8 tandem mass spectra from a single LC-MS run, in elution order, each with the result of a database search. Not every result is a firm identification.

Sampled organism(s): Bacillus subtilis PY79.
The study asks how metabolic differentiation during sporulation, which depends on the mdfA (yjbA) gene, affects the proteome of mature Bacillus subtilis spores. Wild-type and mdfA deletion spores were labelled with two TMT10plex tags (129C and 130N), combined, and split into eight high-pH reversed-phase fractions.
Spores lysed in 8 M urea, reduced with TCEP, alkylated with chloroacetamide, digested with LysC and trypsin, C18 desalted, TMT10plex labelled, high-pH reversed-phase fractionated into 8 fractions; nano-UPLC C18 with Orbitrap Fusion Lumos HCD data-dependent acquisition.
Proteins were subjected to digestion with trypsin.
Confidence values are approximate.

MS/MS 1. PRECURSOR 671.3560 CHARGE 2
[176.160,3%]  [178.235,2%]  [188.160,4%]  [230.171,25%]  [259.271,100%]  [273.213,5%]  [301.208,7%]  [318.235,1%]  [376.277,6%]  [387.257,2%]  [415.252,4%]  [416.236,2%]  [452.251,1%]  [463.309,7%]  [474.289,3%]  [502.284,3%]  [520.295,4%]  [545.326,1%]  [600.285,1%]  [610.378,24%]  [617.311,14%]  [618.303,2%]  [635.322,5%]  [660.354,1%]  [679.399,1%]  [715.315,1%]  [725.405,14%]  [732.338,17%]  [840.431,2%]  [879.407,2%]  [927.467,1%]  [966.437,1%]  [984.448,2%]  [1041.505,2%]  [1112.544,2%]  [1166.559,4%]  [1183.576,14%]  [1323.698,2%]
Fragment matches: 230.17 whole tag, 273.21 a1+, 301.21 b1+, 376.28 y1+, 387.26 a2+, 415.25 b2+, 463.31 y2+, 474.29 a3+, 502.28 b3+, 600.29 b4-NH3+, 610.38 y3+, 617.31 b4+, 715.32 b5-NH3+, 725.41 y4+, 732.34 b5+, 840.43 y5+, 879.41 b6+, 927.47 y6+, 966.44 b7+, 1041.51 y7+
Interpretation: [TMT6plex]-ANSN[Deamidated]N[Deamidated]FSK[TMT6plex] - almost certain, 99%
Modifications: a TMT 6/10/11-plex tag on the N-terminus, deamidation on N4, deamidation on N5 and a TMT 6/10/11-plex tag on K8
Error: -0.3 ppm
Taxon: Bacillus subtilis
Precursor neutral mass: 1340.697 Da

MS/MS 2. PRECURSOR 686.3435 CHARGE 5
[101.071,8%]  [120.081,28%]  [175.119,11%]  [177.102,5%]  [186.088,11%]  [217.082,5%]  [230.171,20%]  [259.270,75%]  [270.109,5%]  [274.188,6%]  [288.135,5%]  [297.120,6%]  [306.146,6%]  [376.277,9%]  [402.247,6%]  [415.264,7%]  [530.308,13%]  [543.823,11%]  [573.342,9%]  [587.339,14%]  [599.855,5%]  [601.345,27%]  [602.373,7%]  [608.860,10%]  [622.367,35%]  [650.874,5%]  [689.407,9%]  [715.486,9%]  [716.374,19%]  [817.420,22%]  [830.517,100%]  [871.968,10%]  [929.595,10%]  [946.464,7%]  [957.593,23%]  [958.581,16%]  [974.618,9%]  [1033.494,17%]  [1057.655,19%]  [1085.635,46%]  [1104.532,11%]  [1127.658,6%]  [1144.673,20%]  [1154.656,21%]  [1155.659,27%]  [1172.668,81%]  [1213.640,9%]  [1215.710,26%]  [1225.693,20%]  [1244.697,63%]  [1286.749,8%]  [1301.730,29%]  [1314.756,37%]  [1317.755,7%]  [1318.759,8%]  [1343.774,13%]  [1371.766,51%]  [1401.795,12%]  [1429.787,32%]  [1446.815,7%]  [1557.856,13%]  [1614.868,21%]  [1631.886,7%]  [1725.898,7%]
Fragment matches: 101.07 Imm-Q, 120.08 Imm-F, 175.12 y1+, 186.09 internal-GQ, 217.08 internal-SE, 230.17 whole tag, 274.19 y2+, 288.14 internal-FGT-H2O, 306.15 internal-FGT, 402.25 y3+, 530.31 y4+, 543.82 b5++, 587.34 b6++, 601.35 y5+, 715.49 b2+, 716.37 y6+, 817.42 y7+, 830.52 b3+, 871.97 b12++, 946.46 y8+, 958.58 b4+, 1033.49 y9+, 1104.53 y10+, 1155.66 b6-H2O+, 1244.70 b7+, 1301.73 b8+, 1401.80 a9+, 1429.79 b9+, 1557.86 b10+, 1614.87 b11+, 1725.90 b12-NH3+
Interpretation: [TMT6plex]-K[TMT6plex]QN[Deamidated]QQSAGQQGQFGTEFASETDAQQVR - highly likely, 90%
Modifications: a TMT 6/10/11-plex tag on the N-terminus, a TMT 6/10/11-plex tag on K1 and deamidation on N3
Error: +0.2 ppm
Taxon: Bacillus subtilis
Precursor neutral mass: 3426.681 Da

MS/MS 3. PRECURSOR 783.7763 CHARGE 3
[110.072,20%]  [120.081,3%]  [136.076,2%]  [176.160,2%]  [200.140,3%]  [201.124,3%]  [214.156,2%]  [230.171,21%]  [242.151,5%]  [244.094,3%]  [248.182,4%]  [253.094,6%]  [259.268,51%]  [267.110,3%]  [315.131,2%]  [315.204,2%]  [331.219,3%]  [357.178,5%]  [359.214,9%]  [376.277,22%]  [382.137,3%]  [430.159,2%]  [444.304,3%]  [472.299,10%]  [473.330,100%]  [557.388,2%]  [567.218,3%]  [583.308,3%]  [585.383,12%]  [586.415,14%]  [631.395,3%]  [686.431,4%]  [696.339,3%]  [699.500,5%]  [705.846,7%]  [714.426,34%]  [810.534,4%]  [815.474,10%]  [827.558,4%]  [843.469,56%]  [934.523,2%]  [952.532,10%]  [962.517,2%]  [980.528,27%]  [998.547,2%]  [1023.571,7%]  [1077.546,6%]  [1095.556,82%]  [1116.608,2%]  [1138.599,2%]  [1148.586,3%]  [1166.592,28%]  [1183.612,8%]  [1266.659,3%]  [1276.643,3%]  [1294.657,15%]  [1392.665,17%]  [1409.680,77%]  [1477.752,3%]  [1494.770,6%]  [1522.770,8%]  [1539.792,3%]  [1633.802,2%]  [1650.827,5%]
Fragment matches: 110.07 Imm-H, 214.16 internal-IQ-CO, 230.17 whole tag, 242.15 internal-IQ, 244.09 internal-QD, 253.09 internal-HN[Deamidated], 267.11 internal-EH, 315.13 internal-N[Deamidated]AQ, 331.22 a1+, 357.18 internal-QDI, 359.21 b1+, 376.28 y1+, 382.14 internal-EHN[Deamidated], 430.16 internal-N[Deamidated]AQD, 444.30 a2+, 472.30 b2+, 473.33 y2+, 557.39 a3+, 585.38 b3+, 586.42 y3+, 686.43 a4+, 696.34 b10-H2O++, 699.50 y4+, 714.43 b4+, 810.53 y5-NH3+, 815.47 a5+, 827.56 y5+, 843.47 b5+, 952.53 a6+, 962.52 b6-H2O+, 980.53 b6+, 1077.55 b7-H2O+, 1095.56 b7+, 1138.60 a8+, 1148.59 b8-H2O+, 1166.59 b8+, 1266.66 a9+, 1276.64 b9-H2O+, 1294.66 b9+, 1392.67 b10-NH3+, 1409.68 b10+, 1494.77 a11+, 1522.77 b11+, 1633.80 b12-NH3+, 1650.83 b12+
Interpretation: [TMT6plex]-ELLEEHN[Deamidated]AQDIQIIPK[TMT6plex] - almost certain, 98%
Modifications: a TMT 6/10/11-plex tag on the N-terminus, deamidation on N7 and a TMT 6/10/11-plex tag on K16
Error: +3.3 ppm
Taxon: Bacillus subtilis
Precursor neutral mass: 2348.307 Da

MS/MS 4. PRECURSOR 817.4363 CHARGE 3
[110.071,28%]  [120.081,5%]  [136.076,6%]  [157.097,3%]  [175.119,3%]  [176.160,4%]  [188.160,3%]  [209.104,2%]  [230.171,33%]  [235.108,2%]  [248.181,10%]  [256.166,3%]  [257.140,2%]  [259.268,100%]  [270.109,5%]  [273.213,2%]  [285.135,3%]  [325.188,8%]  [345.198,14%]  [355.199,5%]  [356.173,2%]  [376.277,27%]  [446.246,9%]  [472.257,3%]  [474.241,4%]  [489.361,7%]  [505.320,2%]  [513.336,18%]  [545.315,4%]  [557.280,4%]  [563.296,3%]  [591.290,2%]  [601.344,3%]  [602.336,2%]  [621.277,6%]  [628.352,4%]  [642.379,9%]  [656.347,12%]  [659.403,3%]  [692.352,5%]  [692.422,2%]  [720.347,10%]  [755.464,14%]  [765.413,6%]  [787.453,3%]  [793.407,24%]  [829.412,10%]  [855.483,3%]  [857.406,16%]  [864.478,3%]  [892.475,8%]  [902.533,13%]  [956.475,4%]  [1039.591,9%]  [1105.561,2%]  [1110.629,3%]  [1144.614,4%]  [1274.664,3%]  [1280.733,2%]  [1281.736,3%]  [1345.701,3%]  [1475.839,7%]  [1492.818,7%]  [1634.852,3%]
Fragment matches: 110.07 Imm-H, 120.08 Imm-F, 230.17 whole tag, 270.11 internal-PDG, 345.20 b1+, 356.17 internal-AHF, 376.28 y1+, 446.25 a2+, 474.24 b2+, 513.34 y2+, 557.28 b3-CH4SO+, 591.29 internal-PDGIAH, 621.28 b3+, 642.38 y3+, 656.35 b4-CH4SO+, 692.35 a4+, 720.35 b4+, 755.46 y4+, 793.41 b5-CH4SO+, 829.41 a5+, 857.41 b5+, 892.48 b6-CH4SO+, 902.53 y5+, 956.48 b6+, 1039.59 y6+, 1110.63 y7+, 1274.66 b10-CH4SO+, 1280.73 y9+, 1281.74 y9+ 13C, 1345.70 b11-CH4SO+, 1492.82 y11+
Interpretation: [TMT6plex]-N[Deamidated]EM[Oxidation]VHVPDGIAHFLEHK[TMT6plex] at M+2 - highly likely, 90%
Modifications: a TMT 6/10/11-plex tag on the N-terminus, deamidation on N1, oxidation on M3 and a TMT 6/10/11-plex tag on K17
Taxon: Bacillus subtilis
Precursor neutral mass: 2449.287 Da (M+2 peak)

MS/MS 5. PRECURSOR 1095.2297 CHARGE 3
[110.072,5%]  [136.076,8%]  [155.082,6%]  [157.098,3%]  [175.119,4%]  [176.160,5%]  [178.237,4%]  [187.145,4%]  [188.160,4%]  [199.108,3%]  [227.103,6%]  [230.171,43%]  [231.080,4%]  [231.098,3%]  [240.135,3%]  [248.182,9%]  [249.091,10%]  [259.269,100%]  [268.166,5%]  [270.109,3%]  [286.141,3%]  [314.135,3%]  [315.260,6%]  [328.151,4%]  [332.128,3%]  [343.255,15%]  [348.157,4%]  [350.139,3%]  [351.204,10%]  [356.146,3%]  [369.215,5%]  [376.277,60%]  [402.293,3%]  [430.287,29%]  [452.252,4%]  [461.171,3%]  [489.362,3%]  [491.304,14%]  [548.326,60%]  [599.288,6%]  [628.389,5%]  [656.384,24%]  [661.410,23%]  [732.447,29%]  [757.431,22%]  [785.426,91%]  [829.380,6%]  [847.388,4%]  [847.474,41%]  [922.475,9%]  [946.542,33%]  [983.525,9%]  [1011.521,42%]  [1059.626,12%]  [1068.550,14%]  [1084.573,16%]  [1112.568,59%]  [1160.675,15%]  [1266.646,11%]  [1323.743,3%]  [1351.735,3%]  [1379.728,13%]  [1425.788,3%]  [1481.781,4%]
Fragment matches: 136.08 Imm-Y, 155.08 internal-PG, 199.11 internal-TP, 227.10 internal-PE, 230.17 whole tag, 231.08 internal-TM[Oxidation]-H2O, 231.10 internal-ET, 249.09 internal-TM[Oxidation], 268.17 internal-PGL, 286.14 internal-VDA, 314.14 internal-SPE, 315.26 a1+, 328.15 internal-PET, 332.13 internal-TM[Oxidation]T-H2O, 343.26 b1+, 350.14 internal-TM[Oxidation]T, 356.15 internal-PEE, 369.22 internal-TPGL, 376.28 y1+, 402.29 a2+, 430.29 b2+, 491.30 y2+, 548.33 y3+, 628.39 a4+, 656.38 b4+, 661.41 y4+, 732.45 y5+, 757.43 a5+, 785.43 b5+, 847.47 y6+, 946.54 y7+, 983.53 a7+, 1011.52 b7+, 1059.63 y8+, 1084.57 a8+, 1112.57 b8+, 1160.68 y9+, 1266.65 b10+, 1323.74 y10+, 1351.74 a11+, 1379.73 b11+
Interpretation: [TMT6plex]-LSPEEPETPGLTM[Oxidation]TETYTLVDALGDK[TMT6plex] at M+2 - almost certain, 99%
Modifications: a TMT 6/10/11-plex tag on the N-terminus, oxidation on M13 and a TMT 6/10/11-plex tag on K26
Taxon: Bacillus subtilis
Precursor neutral mass: 3282.667 Da (M+2 peak)

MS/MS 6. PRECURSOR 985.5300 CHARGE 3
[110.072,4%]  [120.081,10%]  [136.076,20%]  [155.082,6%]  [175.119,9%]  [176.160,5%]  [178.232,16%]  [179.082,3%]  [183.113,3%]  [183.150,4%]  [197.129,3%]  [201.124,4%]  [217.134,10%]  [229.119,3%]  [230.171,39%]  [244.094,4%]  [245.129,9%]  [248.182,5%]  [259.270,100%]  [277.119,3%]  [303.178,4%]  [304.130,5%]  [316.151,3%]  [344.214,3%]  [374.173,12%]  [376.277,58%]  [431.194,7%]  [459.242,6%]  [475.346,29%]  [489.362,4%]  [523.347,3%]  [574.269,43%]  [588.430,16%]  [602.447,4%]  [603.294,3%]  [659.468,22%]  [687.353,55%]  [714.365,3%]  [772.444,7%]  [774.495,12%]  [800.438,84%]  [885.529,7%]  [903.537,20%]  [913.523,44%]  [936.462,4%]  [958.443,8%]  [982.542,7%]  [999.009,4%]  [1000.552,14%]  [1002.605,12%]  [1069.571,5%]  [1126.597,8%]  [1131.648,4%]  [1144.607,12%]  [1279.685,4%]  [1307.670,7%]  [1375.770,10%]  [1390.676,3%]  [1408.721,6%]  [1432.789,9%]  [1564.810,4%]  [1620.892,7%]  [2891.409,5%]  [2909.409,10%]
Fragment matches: 120.08 Imm-F, 136.08 Imm-Y, 155.08 internal-GP, 183.11 internal-IS-H2O, 201.12 internal-IS, 217.13 internal-PF-CO, 229.12 internal-DI, 230.17 whole tag, 245.13 internal-PF, 277.12 internal-FE, 344.21 b1+, 374.17 internal-PFE, 376.28 y1+, 431.19 internal-GPFE, 459.24 b2+, 475.35 y2+, 574.27 b3+, 588.43 y3+, 659.47 y4+, 687.35 b4+, 772.44 a5+, 774.50 y5+, 800.44 b5+, 885.53 y6-H2O+, 903.54 y6+, 913.52 b6+, 982.54 b7-H2O+, 1000.55 b7+, 1002.61 y7+, 1069.57 b8-H2O+, 1126.60 b9-H2O+, 1131.65 y8+, 1144.61 b9+, 1279.69 a10+, 1307.67 b10+, 1375.77 y10+, 1408.72 b11+, 1432.79 y11+
Interpretation: [TMT6plex]-NDDIIISSGYTIGPFEVEDALVK[TMT6plex] at M+1 - almost certain, 99%
Modifications: a TMT 6/10/11-plex tag on the N-terminus and a TMT 6/10/11-plex tag on K23
Taxon: Bacillus subtilis
Precursor neutral mass: 2953.568 Da (M+1 peak)

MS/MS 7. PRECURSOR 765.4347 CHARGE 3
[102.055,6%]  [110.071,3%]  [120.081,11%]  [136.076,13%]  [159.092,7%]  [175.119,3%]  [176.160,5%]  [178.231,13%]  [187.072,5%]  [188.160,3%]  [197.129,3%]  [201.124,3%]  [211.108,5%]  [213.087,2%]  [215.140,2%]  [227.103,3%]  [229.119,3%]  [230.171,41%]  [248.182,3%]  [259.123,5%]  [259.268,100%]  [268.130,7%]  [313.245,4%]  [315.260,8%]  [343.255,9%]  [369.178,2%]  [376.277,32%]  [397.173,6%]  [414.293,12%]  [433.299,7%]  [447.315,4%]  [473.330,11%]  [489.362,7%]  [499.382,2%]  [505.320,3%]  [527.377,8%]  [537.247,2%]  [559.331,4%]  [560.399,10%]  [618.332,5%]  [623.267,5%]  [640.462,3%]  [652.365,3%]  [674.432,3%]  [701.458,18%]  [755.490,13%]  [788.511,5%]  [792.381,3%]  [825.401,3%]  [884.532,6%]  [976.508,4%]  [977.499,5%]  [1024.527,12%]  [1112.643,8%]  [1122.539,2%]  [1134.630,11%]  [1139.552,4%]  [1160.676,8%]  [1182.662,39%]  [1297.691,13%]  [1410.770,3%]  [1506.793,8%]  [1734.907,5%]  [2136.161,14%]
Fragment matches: 102.06 Imm-E, 230.17 whole tag, 315.26 a1+, 343.26 b1+, 376.28 y1+, 414.29 b2+, 489.36 y2+, 499.38 a3+, 527.38 b3+, 560.40 y3+, 640.46 b4+, 755.49 b5+, 788.51 y5+, 884.53 b6+, 1112.64 b8+, 1182.66 y9+, 1297.69 y10+, 1410.77 y11+, 1506.79 b12+, 1734.91 b14+
Interpretation: [TMT6plex]-IAILDEIDSGLDIDALK[TMT6plex] plus a sodium ion in place of a proton (+21.982 Da), site not determined - highly likely, 90%
Taxon: Bacillus subtilis
Precursor neutral mass: 2293.282 Da

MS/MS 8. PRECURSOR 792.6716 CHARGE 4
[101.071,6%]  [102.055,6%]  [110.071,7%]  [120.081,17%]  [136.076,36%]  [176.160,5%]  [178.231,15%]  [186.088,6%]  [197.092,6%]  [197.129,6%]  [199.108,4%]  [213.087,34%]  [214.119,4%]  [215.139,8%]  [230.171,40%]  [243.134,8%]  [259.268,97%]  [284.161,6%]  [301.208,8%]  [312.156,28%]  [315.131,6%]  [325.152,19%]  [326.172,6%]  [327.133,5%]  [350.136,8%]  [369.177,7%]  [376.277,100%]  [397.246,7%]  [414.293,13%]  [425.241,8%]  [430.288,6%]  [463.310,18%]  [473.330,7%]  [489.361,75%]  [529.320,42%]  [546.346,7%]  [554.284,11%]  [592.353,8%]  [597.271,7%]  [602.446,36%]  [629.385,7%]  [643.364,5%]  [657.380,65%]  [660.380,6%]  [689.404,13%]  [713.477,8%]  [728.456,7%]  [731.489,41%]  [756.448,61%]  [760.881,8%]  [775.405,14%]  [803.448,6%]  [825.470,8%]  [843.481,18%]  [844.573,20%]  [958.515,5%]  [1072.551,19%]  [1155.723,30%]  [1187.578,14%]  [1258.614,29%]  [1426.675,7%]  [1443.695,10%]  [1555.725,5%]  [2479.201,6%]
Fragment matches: 101.07 Imm-Q, 102.06 Imm-E, 136.08 Imm-Y, 186.09 internal-QG, 213.09 internal-PD, 215.14 internal-IE-CO, 230.17 whole tag, 243.13 internal-IE, 301.21 b1+, 312.16 internal-PDV, 315.13 internal-N[Deamidated]AQ, 326.17 internal-LPD, 327.13 internal-YY, 350.14 internal-GEY, 376.28 y1+, 414.29 b2+, 425.24 internal-LPDV, 489.36 y2+, 529.32 b3+, 554.28 internal-PDVIE, 602.45 y3+, 629.39 a4+, 657.38 b4+, 713.48 y4-H2O+, 728.46 a5+, 731.49 y4+, 756.45 b5+, 825.47 b6-H2O+, 843.48 b6+, 844.57 y5+, 1072.55 b8+, 1155.72 y8+, 1187.58 b9+, 1258.61 b10+, 1426.68 b12-NH3+, 1443.70 b12+, 1555.73 b13-NH3+
Interpretation: [TMT6plex]-AIDQVSNDN[Deamidated]AQGEYYLPDVIEILK[TMT6plex] at M+1 - more likely than not, 80% or [TMT6plex]-AIDQVSN[Deamidated]DNAQGEYYLPDVIEILK[TMT6plex] at M+1 - less likely, 5%
Taxon: Bacillus subtilis
Precursor neutral mass: 3166.657 Da (M+1 peak)